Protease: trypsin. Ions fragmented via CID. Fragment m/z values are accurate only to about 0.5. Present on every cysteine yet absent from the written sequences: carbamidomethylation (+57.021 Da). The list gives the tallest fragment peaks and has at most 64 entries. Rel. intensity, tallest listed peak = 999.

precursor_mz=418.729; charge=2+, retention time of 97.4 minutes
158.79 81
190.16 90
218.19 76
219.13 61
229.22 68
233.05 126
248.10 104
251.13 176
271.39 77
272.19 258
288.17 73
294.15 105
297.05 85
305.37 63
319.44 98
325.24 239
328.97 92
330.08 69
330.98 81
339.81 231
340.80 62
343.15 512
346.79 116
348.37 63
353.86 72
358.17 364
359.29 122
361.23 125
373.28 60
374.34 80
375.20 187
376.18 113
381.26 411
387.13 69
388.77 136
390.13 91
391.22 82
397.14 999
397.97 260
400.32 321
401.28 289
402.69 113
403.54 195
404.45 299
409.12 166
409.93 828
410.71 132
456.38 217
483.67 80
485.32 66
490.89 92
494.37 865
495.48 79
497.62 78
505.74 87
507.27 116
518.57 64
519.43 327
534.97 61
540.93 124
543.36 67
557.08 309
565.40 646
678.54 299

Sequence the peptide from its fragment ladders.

The neutral mass calculated from the precursor m/z 418.729 and charge 2+ is 835.443 Da.

For the y series, read from the C-terminus and start from water plus a proton (19.018):
y2 294.15: +275.13 = a gap that may be C(+57.02) + D, or F + K/Q, or K/Q + M(+15.99) (this step gives no order)
y3 381.26: +87.11 = S
y4 494.37: +113.11 = L/I
y5 565.40: +71.03 = A
y6 678.54: +113.14 = L/I
Beyond the last y ion, up to the whole peptide (MH+): 157.91 = a gap that may be A + S, or G + T (this step gives no order)

In the b series, reading runs from the N-terminus and begins at a proton (1.007):
b2 272.19: +271.18 = a gap that may be D + R (this step gives no order)
b3 343.15: +70.96 = A
b4 456.38: +113.23 = L/I
b5 543.36: +86.98 = S
Difference between MH+ less water and the last b ion: 275.08 = a gap that may be C(+57.02) + D, or F + K/Q, or K/Q + M(+15.99) (this step gives no order)

These singly charged ions give only part of the sequence: [157.91]LALS[275.13]. Each L may be isoleucine.

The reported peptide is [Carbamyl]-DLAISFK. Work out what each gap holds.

157.91: [Carbamyl]-D, 158.033 by calculation
275.13: FK, 275.163 by calculation
Peptide mass: 835.444 Da (calculated).

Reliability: 85%
What each peak is: 494.37 is y4+, 409.93 is parent-H2O++, 565.40 is y5+, 343.15 is b3+, 381.26 is y3+, 678.54 is y6+, 272.19 is b2+, 325.24 is b3-H2O+, 339.81 is y6++, 456.38 is b4+, 294.15 is y2+, 495.48 is y4+ 13C, 543.36 is b5+